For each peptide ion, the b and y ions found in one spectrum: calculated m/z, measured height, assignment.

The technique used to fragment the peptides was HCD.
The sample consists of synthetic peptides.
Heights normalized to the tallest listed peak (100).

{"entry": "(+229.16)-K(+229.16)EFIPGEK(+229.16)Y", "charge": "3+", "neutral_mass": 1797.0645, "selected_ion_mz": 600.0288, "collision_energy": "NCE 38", "mass": [294.218, 358.739, 411.732, 432.273, 488.815, 537.342, 539.339, 565.852, 587.428, 630.374, 668.382, 716.471, 725.403, 822.456, 863.539, 935.540, 976.623, 1082.608, 1259.740], "I": [4, 64, 18, 100, 42, 2, 13, 2, 3, 4, 6, 8, 19, 89, 15, 3, 9, 1, 1], "annotation": ["b(1)^2+", "b(2)^2+", "y(5)^2+", "b(3)^2+", "b(4)^2+", "b(5)^2+", "y(2)", "b(6)^2+", "b(1)", "b(7)^2+", "y(3)", "b(2)", "y(4)", "y(5)", "b(3)", "y(6)", "b(4)", "y(7)", "b(7)"]}

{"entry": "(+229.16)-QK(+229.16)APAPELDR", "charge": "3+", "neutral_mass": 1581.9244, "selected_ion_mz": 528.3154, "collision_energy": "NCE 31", "mass": [175.119, 358.247, 393.766, 403.230, 442.292, 477.810, 590.858, 613.359, 629.325, 647.400, 704.914, 786.524, 797.415, 868.452], "I": [100, 18, 43, 16, 5, 46, 44, 10, 11, 12, 93, 4, 27, 7], "annotation": ["y(1)", "b(2)^2+", "b(3)^2+", "y(3)", "b(4)^2+", "b(5)^2+", "b(7)^2+", "y(9)^2+", "y(5)", "b(8)^2+", "b(9)^2+", "b(3)", "y(7)", "y(8)"]}

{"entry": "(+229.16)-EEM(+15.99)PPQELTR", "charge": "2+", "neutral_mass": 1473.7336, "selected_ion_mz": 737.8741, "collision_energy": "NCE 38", "mass": [175.119, 276.167, 359.213, 389.251, 420.732, 488.255, 518.293, 635.291, 646.352, 732.344, 743.405, 840.457, 957.455, 987.493, 1086.497, 1116.535, 1199.582, 1300.629], "I": [76, 12, 69, 40, 4, 100, 8, 39, 2, 3, 15, 63, 2, 2, 3, 2, 1, 1], "annotation": ["y(1)", "y(2)", "b(1)", "y(3)", "y(7)^2+", "b(2)", "y(4)", "b(3)", "y(5)", "b(4)", "y(6)", "y(7)", "b(6)", "y(8)", "b(7)", "y(9)", "b(8)", "b(9)"]}

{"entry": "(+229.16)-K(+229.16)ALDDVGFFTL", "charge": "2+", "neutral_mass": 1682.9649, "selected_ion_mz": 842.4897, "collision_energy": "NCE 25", "mass": [132.102, 233.150, 380.218, 501.305, 550.839, 579.350, 587.428, 652.884, 658.465, 683.376, 726.419, 771.549, 776.942, 798.403, 886.576, 1001.603, 1100.672, 1157.693, 1304.761, 1451.830], "I": [1, 13, 7, 36, 16, 24, 3, 87, 1, 4, 100, 2, 69, 1, 6, 12, 7, 7, 11, 3], "annotation": ["y(1)", "y(2)", "y(3)", "b(5)^2+", "b(6)^2+", "b(7)^2+", "b(1)", "b(8)^2+", "b(2)", "y(6)", "b(9)^2+", "b(3)", "b(10)^2+", "y(7)", "b(4)", "b(5)", "b(6)", "b(7)", "b(8)", "b(9)"]}

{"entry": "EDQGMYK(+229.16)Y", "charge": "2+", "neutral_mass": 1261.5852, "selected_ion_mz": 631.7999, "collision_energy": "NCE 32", "mass": [182.081, 245.077, 373.135, 430.157, 539.339, 561.197, 702.402, 833.443, 890.464, 1018.523], "I": [5, 3, 3, 5, 62, 2, 100, 27, 69, 3], "annotation": ["y(1)", "b(2)", "b(3)", "b(4)", "y(2)", "b(5)", "y(3)", "y(4)", "y(5)", "y(6)"]}

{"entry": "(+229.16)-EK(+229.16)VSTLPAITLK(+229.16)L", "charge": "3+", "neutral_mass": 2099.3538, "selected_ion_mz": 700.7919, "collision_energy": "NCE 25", "mass": [358.739, 408.273, 408.791, 451.789, 489.360, 492.836, 502.313, 549.378, 558.855, 602.444, 607.381, 642.900, 699.442, 703.492, 749.966, 806.508, 816.576, 887.613, 984.665, 1003.619, 1097.750, 1116.703], "I": [2, 3, 1, 3, 15, 27, 15, 3, 100, 10, 5, 26, 35, 22, 14, 6, 7, 5, 35, 3, 2, 8], "annotation": ["b(2)^2+", "b(3)^2+", "y(5)^2+", "b(4)^2+", "y(2)", "y(7)^2+", "b(5)^2+", "y(8)^2+", "b(6)^2+", "y(3)", "b(7)^2+", "b(8)^2+", "b(9)^2+", "y(4)", "b(10)^2+", "b(11)^2+", "y(5)", "y(6)", "y(7)", "b(5)", "y(8)", "b(6)"]}